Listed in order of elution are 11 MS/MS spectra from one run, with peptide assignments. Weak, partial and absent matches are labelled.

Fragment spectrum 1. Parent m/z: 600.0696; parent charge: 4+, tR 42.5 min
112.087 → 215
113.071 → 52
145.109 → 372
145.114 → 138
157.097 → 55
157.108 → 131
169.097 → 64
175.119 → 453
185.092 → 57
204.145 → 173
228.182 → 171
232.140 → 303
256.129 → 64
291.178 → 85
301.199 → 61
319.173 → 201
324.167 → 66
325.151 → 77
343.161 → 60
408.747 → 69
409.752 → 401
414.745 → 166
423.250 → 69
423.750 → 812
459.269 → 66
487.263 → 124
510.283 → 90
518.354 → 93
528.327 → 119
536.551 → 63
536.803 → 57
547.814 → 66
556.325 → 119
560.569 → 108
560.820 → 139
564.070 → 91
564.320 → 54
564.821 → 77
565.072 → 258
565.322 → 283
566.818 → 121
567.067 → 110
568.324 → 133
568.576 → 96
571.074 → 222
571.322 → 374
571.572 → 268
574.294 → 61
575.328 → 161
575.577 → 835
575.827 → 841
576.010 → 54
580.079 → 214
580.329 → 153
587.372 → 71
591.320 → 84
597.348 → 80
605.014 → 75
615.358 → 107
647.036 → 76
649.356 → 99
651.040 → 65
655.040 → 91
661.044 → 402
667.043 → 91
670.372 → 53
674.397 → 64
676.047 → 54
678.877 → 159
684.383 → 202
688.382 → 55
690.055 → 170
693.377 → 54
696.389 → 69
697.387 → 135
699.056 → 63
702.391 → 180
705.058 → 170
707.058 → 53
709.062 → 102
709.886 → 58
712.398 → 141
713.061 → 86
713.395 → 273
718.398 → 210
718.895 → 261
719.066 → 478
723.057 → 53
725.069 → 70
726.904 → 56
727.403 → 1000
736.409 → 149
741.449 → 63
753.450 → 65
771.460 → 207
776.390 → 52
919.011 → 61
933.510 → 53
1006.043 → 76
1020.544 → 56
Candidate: (itraq4)-SSPASK(itraq4)PGSTPSRPSS(ph)AK(itraq4)R
Estimated confidence: 80%
Runners-up: (itraq4)-SSPASK(itraq4)PGSTPSRPS(ph)SAK(itraq4)R, 15%
Positional isomers that this scan does not fully resolve.
What each peak is (top candidate): y1 = 175.119; y3 = 518.354; y13++ = 776.390; b1 = 232.140; b2 = 319.173; b4 = 487.263; b5 = 574.294; b6++ = 423.750; b13+++ = 510.283; y1-H2O = 157.108; y4-H3PO4 = 587.372; y6-H3PO4 = 771.460; y9-H3PO4++ = 556.325; y12-H3PO4++ = 678.877; y13-H3PO4++ = 727.403; b6-H2O++ = 414.745; a1 = 204.145; a2 = 291.178; a4 = 459.269; precursor-H3PO4++++ = 575.577; SPA internal = 256.129; SPAS internal = 343.161; PASK(itraq4) internal = 528.327; R-NH3 immonium = 112.087; whole tag = 145.109; precursor-H3PO4++++ isotope = 575.827

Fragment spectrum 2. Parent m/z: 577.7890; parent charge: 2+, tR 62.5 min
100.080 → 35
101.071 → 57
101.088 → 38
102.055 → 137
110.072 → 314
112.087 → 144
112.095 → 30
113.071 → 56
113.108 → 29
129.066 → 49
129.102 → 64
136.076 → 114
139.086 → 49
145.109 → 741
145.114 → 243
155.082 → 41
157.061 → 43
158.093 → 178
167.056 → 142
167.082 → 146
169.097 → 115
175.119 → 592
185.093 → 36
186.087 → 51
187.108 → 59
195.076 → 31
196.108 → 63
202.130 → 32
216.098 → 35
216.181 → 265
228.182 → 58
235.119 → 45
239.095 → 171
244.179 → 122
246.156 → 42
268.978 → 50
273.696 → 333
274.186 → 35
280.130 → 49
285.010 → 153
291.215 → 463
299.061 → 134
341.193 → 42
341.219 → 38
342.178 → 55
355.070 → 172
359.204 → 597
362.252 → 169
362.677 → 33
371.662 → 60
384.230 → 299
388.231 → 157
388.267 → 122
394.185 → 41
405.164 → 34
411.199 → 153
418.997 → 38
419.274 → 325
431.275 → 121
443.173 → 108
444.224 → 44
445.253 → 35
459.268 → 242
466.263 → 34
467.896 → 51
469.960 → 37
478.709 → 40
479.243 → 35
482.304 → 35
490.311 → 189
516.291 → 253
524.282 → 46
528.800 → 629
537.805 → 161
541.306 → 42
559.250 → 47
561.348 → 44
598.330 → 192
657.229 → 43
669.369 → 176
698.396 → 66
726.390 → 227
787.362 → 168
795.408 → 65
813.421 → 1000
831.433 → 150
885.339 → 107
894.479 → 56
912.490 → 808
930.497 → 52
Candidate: (itraq4)-VSGAGLS(ph)PSR
Estimated confidence: 99%
What each peak is: y1 = 175.119; y3 = 359.204; b1 = 244.179; b3 = 388.231; b4 = 459.268; b5 = 516.291; y1-NH3 = 158.093; y3-H2O = 341.193; y3-NH3 = 342.178; y5-H3PO4 = 541.306; y6-H3PO4 = 598.330; y7-H3PO4 = 669.369; y8-H3PO4 = 726.390; y9-H3PO4 = 813.421; b7-H3PO4 = 698.396; a1 = 216.181; a4 = 431.275; precursor-H3PO4++ = 528.800; GAG internal = 186.087; SGA internal = 216.098; R-NH3 immonium = 112.087; whole tag = 145.109

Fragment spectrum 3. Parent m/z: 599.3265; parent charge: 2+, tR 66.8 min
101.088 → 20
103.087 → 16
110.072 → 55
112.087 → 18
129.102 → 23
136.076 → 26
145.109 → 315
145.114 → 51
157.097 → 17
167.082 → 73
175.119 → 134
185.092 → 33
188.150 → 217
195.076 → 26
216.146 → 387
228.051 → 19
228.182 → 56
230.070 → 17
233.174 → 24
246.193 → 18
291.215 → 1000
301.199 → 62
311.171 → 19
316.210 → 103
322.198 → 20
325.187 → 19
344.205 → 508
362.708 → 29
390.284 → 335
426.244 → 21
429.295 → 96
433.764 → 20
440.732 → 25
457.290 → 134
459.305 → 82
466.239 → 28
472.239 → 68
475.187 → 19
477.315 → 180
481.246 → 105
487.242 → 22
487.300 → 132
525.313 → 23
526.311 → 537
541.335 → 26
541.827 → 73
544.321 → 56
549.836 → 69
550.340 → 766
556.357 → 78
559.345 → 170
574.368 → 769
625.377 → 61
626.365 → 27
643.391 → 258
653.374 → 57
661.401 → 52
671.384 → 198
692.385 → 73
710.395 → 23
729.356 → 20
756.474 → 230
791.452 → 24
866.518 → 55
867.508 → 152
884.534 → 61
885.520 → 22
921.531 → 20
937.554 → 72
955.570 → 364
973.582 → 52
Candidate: (itraq4)-AQLS(ph)PSVK(itraq4)
Estimated confidence: 99%
What each peak is: y1 = 291.215; y2 = 390.284; y3 = 477.315; y4 = 574.368; b1 = 216.146; b2 = 344.205; b3 = 457.290; y3-H2O = 459.305; y4-H2O = 556.357; y5-H3PO4 = 643.391; y5-H3PO4++ = 322.198; y6-H3PO4 = 756.474; y7-H3PO4 = 884.534; b4-H3PO4 = 526.311; b6-H3PO4 = 710.395; a1 = 188.150; a2 = 316.210; a3 = 429.295; precursor-H3PO4++ = 550.340; PS-CO internal = 157.097; PS-H2O internal = 167.082; PS internal = 185.092; whole tag = 145.109

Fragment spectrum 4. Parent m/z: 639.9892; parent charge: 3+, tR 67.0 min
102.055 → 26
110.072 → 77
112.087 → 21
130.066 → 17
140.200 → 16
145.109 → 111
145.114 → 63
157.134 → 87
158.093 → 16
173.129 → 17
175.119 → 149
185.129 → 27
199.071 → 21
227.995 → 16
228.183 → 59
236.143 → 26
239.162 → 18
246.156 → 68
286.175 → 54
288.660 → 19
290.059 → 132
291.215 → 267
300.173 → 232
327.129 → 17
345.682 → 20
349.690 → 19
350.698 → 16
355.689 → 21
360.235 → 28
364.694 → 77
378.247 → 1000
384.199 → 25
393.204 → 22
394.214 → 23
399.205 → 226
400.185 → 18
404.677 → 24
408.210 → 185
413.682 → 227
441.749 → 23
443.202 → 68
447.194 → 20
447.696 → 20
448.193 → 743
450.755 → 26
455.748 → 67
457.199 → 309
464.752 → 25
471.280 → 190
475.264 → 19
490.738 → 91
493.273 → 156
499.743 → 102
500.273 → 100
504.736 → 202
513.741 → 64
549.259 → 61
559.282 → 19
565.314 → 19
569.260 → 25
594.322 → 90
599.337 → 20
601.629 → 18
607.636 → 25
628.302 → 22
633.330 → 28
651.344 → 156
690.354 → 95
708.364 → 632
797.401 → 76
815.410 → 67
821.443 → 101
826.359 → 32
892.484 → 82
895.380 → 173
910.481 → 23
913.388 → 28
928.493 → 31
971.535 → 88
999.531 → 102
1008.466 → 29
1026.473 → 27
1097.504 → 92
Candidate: (itraq4)-RS(ph)TQESLAIGGTDSK(itraq4)
Estimated confidence: 55%
Runners-up: (itraq4)-RST(ph)QESLAIGGTDSK(itraq4), 45%
Positional isomers that this scan does not fully resolve.
What each peak is (top candidate): y1 = 291.215; y2 = 378.247; y3 = 493.273; y4 = 594.322; y5 = 651.344; y6 = 708.364; y7 = 821.443; y8 = 892.484; b3 = 569.260; b5 = 826.359; b5++ = 413.682; b6 = 913.388; b6++ = 457.199; b7 = 1026.473; b7++ = 513.741; b8 = 1097.504; b8++ = 549.259; y2-H2O = 360.235; y3-H2O = 475.264; y4-H2O++ = 288.660; y5-H2O = 633.330; y6-H2O = 690.354; y6-H2O++ = 345.682; b3-H3PO4 = 471.280; b3-H3PO4++ = 236.143; b4-H3PO4 = 599.337; b4-H3PO4++ = 300.173; b5-H3PO4++ = 364.694; b5-H2O++ = 404.677; b6-H3PO4 = 815.410; b6-H2O = 895.380; b6-H3PO4++ = 408.210; b6-H2O++ = 448.193; b7-H3PO4 = 928.493; b7-H2O = 1008.466; b7-H3PO4++ = 464.752; b7-H2O++ = 504.736; b8-H3PO4 = 999.531; b8-H3PO4++ = 500.273; LA-CO internal = 157.134; LA internal = 185.129; E immonium = 102.055; R-NH3 immonium = 112.087; whole tag = 145.109

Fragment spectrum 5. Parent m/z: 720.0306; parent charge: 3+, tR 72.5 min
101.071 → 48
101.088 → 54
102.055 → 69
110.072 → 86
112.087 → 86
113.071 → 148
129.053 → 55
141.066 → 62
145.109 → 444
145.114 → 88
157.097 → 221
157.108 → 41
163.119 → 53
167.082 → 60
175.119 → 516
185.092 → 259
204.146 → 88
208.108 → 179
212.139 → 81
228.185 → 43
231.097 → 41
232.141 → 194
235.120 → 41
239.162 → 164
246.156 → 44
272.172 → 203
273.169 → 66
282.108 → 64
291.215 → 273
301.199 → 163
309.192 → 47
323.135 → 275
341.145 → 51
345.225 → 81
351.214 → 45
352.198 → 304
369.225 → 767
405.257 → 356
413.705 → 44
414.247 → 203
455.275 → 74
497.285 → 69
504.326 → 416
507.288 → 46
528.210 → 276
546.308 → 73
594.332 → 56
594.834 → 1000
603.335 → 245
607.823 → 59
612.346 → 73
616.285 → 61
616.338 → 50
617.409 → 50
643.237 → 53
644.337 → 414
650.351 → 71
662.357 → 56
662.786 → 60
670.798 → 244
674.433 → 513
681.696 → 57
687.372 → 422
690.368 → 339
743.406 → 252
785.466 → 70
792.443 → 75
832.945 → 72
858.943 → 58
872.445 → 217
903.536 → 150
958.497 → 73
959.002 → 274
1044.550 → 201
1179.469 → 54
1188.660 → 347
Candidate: (itraq4)-SLS(ph)TEVEPK(itraq4)ESPHPPR
Estimated confidence: 75%
Runners-up: (itraq4)-SLST(ph)EVEPK(itraq4)ESPHPPR, 25%
Positional isomers that this scan does not fully resolve.
What each peak is (top candidate): y1 = 175.119; y2 = 272.172; y3 = 369.225; y5 = 603.335; y6 = 690.368; y8++ = 546.308; y9 = 1188.660; y9++ = 594.834; b1 = 232.141; b2 = 345.225; y1-H2O = 157.108; y3-H2O = 351.214; y3-NH3 = 352.198; y10-H2O++ = 650.351; b3-H3PO4 = 414.247; b5-H3PO4 = 644.337; b6-H3PO4 = 743.406; b7-H3PO4 = 872.445; a1 = 204.146; precursor-H3PO4+++ = 687.372; SP-CO internal = 157.097; SP-H2O internal = 167.082; SP internal = 185.092; TE internal = 231.097; PH internal = 235.120; E immonium = 102.055; H immonium = 110.072; R-NH3 immonium = 112.087; whole tag = 145.109

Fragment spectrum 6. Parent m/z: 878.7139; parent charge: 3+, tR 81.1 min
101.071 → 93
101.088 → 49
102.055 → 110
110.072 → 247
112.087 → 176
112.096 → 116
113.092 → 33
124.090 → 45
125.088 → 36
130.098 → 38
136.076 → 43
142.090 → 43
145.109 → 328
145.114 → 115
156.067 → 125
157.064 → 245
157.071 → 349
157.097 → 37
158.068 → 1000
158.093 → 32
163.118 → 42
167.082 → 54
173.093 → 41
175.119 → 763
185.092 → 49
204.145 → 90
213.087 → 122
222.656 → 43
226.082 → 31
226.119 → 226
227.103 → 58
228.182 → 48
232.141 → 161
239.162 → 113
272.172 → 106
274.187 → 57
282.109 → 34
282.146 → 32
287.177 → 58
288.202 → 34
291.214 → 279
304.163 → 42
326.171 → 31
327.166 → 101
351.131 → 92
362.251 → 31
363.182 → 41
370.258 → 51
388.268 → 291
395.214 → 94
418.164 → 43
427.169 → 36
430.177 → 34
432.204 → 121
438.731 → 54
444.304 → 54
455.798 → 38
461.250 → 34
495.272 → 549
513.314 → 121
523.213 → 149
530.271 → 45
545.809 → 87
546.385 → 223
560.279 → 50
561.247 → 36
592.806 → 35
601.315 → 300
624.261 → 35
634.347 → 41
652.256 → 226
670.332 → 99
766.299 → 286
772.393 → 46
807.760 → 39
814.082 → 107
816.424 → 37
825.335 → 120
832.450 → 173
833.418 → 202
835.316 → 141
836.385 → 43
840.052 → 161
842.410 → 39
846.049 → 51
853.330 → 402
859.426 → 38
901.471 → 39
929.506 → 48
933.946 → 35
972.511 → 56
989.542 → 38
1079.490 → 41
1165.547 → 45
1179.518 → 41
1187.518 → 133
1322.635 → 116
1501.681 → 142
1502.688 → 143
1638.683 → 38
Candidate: (itraq4)-SMC(cam)ENSPQTSS(ph)PDLSSEELRR
Estimated confidence: 65%
Runners-up: (itraq4)-SMC(cam)ENSPQTS(ph)SPDLSSEELRR, 20%; (itraq4)-SMC(cam)ENSPQT(ph)SSPDLSSEELRR, 10%
Positional isomers that this scan does not fully resolve.
What each peak is (top candidate): y1 = 175.119; y3 = 444.304; y3++ = 222.656; y4++ = 287.177; y6++ = 395.214; y7++ = 438.731; y8 = 989.542; y8++ = 495.272; y10++ = 601.315; b1 = 232.141; b2 = 363.182; b3 = 523.213; b4 = 652.256; b5 = 766.299; b6 = 853.330; y1-NH3 = 158.093; y6-NH3 = 772.393; y7-NH3 = 859.426; y8-NH3 = 972.511; b6-H2O = 835.316; a1 = 204.145; a4 = 624.261; a6 = 825.335; precursor-H3PO4+++ = 846.049; PDL internal = 326.171; PQT internal = 327.166; Q immonium = 101.071; E immonium = 102.055; R-NH3 immonium = 112.087; whole tag = 145.109; R-NH3 immonium isotope = 113.092

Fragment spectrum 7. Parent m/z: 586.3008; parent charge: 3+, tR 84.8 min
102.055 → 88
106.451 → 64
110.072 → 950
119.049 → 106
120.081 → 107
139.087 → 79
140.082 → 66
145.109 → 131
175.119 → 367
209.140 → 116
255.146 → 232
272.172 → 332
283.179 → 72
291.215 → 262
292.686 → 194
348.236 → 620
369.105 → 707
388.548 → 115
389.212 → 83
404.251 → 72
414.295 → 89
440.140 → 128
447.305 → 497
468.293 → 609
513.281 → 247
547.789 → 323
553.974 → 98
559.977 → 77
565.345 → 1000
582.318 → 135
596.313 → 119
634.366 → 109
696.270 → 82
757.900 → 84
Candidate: (itraq4)-LRPPGSTGDS(ph)PPVPR
Estimated confidence: 90%
What each peak is: y1 = 175.119; y2 = 272.172; y4 = 468.293; y5 = 565.345; y5++ = 283.179; b2 = 414.295; b9++ = 513.281; y2-NH3 = 255.146; y6-H3PO4 = 634.366; b10-H3PO4++ = 547.789; b11-H3PO4++ = 596.313; whole tag = 145.109

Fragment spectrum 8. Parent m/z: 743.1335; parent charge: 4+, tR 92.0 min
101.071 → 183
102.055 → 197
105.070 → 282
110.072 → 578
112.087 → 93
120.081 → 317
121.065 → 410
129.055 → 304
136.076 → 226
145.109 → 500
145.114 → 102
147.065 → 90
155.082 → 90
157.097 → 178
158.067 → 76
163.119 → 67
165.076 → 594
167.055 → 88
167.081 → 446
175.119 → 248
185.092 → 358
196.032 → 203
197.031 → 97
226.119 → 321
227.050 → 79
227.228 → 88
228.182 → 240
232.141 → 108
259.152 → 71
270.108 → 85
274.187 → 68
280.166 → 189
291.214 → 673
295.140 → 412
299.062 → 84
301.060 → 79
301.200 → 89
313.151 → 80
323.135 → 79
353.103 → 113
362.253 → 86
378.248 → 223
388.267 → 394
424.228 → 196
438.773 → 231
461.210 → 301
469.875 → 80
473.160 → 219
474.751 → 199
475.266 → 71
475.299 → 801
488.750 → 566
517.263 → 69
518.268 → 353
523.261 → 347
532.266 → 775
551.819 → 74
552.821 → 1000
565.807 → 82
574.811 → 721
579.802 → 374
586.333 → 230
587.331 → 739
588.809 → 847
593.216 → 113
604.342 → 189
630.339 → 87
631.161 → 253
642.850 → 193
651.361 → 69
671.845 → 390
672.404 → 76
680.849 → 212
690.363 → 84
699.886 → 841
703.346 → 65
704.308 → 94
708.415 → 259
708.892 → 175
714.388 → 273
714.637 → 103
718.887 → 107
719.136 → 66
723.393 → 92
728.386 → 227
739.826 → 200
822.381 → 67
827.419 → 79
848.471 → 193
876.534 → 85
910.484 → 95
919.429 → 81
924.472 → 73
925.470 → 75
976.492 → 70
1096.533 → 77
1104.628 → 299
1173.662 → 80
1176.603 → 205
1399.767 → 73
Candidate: (itraq4)-NSDNK(itraq4)ESLPSLPQS(ph)PMK(itraq4)EPSK(itraq4)
Estimated confidence: 90%
Runners-up: (itraq4)-NSDNK(itraq4)ESLPS(ph)LPQSPMK(itraq4)EPSK(itraq4), 10%
Positional isomers that this scan does not fully resolve.
What each peak is (top candidate): y1 = 291.214; y2 = 378.248; y3 = 475.299; y4 = 604.342; y5 = 876.534; y5++ = 438.773; y7 = 1104.628; y7++ = 552.821; b1 = 259.152; b3 = 461.210; b5++ = 424.228; b6 = 976.492; b6++ = 488.750; b7++ = 532.266; b8 = 1176.603; b8++ = 588.809; b10++ = 680.849; y1-NH3 = 274.187; y4-H2O = 586.333; y8-H3PO4 = 1173.662; y8-H3PO4++ = 587.331; y9-H3PO4++ = 651.361; y10-H3PO4++ = 699.886; y13-H3PO4++ = 848.471; b7-H2O++ = 523.261; b8-H2O++ = 579.802; b10-H2O++ = 671.845; b11-H2O++ = 728.386; PS-CO internal = 157.097; PS-H2O internal = 167.081; PS internal = 185.092; PQ internal = 226.119; PMK(itraq4)E internal = 630.339; Q immonium = 101.071; E immonium = 102.055; whole tag = 145.109

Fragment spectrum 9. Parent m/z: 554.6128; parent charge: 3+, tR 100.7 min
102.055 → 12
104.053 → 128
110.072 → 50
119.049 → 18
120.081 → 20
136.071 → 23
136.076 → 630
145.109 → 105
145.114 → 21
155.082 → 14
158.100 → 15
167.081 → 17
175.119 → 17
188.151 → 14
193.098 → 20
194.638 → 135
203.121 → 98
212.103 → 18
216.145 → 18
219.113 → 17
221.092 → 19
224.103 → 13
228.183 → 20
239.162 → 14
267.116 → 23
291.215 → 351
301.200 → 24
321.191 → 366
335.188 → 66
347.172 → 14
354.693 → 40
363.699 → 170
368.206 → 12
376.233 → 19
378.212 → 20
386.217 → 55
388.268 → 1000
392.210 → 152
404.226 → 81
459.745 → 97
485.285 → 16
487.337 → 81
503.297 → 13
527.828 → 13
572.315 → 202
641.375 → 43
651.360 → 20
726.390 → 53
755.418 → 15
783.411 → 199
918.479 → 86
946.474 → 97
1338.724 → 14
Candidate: (itraq4)-ASTVS(ph)PGGYMVPK(itraq4)
Estimated confidence: 99%
What each peak is: y1 = 291.215; y2 = 388.268; y2++ = 194.638; y3 = 487.337; b1 = 216.145; b3 = 404.226; b4 = 503.297; b3-H2O = 386.217; b4-H2O = 485.285; b5-H3PO4 = 572.315; b7-H3PO4 = 726.390; b8-H3PO4 = 783.411; b9-H3PO4 = 946.474; a1 = 188.151; a3 = 376.233; PG internal = 155.082; GY-CO internal = 193.098; PGG internal = 212.103; GY internal = 221.092; M immonium = 104.053; Y immonium = 136.076; whole tag = 145.109

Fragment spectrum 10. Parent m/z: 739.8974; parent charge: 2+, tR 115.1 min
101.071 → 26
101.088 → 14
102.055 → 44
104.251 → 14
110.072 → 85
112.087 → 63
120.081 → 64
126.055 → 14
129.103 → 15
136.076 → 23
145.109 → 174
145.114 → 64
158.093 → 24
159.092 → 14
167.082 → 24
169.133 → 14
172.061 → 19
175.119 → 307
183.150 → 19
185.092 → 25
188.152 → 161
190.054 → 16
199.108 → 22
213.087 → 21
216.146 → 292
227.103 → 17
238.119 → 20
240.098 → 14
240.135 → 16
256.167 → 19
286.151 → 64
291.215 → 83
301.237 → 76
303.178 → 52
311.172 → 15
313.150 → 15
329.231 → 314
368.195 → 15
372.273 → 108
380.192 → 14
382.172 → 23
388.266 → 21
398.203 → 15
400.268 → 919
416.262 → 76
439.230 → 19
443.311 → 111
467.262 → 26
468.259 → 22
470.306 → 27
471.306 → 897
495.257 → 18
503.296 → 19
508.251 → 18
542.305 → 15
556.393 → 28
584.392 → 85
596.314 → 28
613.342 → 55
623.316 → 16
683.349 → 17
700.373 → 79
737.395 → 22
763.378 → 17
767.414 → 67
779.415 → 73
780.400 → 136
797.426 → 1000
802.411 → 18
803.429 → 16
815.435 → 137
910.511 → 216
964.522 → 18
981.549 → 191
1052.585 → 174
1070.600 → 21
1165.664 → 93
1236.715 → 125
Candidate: (itraq4)-ALAALPSAGS(ph)LQR
Estimated confidence: 60%
Runners-up: (itraq4)-ALAALPS(ph)AGSLQR, 40%
Positional isomers that this scan does not fully resolve.
What each peak is (top candidate): y1 = 175.119; y2 = 303.178; y3 = 416.262; b1 = 216.146; b2 = 329.231; b3 = 400.268; b4 = 471.306; b5 = 584.392; y1-NH3 = 158.093; y2-NH3 = 286.151; y5-H3PO4 = 542.305; y6-H3PO4 = 613.342; y7-H3PO4 = 700.373; y8-H3PO4 = 797.426; y9-H3PO4 = 910.511; y10-H3PO4 = 981.549; y11-H3PO4 = 1052.585; y12-H3PO4 = 1165.664; y12-H2O++ = 623.316; a1 = 188.152; a2 = 301.237; a3 = 372.273; a4 = 443.311; a5 = 556.393; PS-H2O internal = 167.082; PS internal = 185.092; LAA internal = 256.167; PSAG internal = 313.150; Q immonium = 101.071; R-NH3 immonium = 112.087; whole tag = 145.109

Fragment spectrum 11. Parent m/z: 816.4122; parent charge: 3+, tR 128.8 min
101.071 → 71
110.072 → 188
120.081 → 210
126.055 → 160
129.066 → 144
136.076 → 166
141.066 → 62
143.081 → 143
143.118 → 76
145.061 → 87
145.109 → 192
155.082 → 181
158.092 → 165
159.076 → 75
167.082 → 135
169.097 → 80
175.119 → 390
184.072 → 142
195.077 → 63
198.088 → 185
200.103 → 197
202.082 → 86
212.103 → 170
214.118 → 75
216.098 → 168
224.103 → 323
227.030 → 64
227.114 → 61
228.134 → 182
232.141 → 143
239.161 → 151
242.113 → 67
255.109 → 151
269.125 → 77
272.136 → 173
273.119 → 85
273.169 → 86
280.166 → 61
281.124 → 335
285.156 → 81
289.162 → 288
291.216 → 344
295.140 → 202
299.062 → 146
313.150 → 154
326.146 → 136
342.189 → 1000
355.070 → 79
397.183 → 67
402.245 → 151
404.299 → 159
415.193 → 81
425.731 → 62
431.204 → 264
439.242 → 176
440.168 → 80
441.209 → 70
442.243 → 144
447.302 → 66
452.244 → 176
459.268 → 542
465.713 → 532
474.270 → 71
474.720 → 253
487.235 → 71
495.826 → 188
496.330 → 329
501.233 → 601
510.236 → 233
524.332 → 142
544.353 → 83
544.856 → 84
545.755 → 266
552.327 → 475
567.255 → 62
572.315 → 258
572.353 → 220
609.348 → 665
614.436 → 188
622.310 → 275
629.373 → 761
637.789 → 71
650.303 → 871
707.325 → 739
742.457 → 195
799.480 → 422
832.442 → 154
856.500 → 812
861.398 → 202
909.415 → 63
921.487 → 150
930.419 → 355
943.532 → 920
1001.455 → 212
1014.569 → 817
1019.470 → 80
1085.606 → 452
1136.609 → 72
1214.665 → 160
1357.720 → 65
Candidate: (itraq4)-GAS(ph)PLGPGSAAGSGAAASGGLGLGLGGR
Estimated confidence: 99%
What each peak is: y1 = 175.119; y2 = 232.141; y3 = 289.162; y4 = 402.245; y5 = 459.268; y6 = 572.353; y7 = 629.373; y8 = 742.457; y9 = 799.480; y10 = 856.500; y11 = 943.532; y12 = 1014.569; y13 = 1085.606; y17 = 1357.720; b2 = 273.169; b3 = 440.168; b5 = 650.303; b6 = 707.325; b8 = 861.398; b10 = 1019.470; y1-NH3 = 158.092; y3-NH3 = 272.136; y5-NH3 = 442.243; b3-H3PO4 = 342.189; b4-H3PO4 = 439.242; b5-H3PO4 = 552.327; b6-H3PO4 = 609.348; b9-H2O = 930.419; b10-H3PO4 = 921.487; b10-H2O = 1001.455; a5 = 622.310; AG-CO internal = 101.071; AG internal = 129.066; SA-H2O internal = 141.066; AA internal = 143.081; GS internal = 145.061; GP internal = 155.082; SA internal = 159.076; GSG-H2O internal = 184.072; GSA-H2O internal = 198.088; AAG internal = 200.103; GSG internal = 202.082; GPG internal = 212.103; AAA internal = 214.118; GSA internal = 216.098; PGS-H2O internal = 224.103; GGL internal = 228.134; PGS internal = 242.113; AGSG internal = 273.119; GGLG internal = 285.156; PGSA internal = 313.150; PGSAAG internal = 441.209; whole tag = 145.109

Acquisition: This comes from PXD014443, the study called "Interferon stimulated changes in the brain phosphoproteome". Taxonomy: Mus musculus. The sample: material: primary astrocytes; extract: singly phosphorylated peptides; fraction: 2. Digestion was done with trypsin. Instrument = Q Exactive.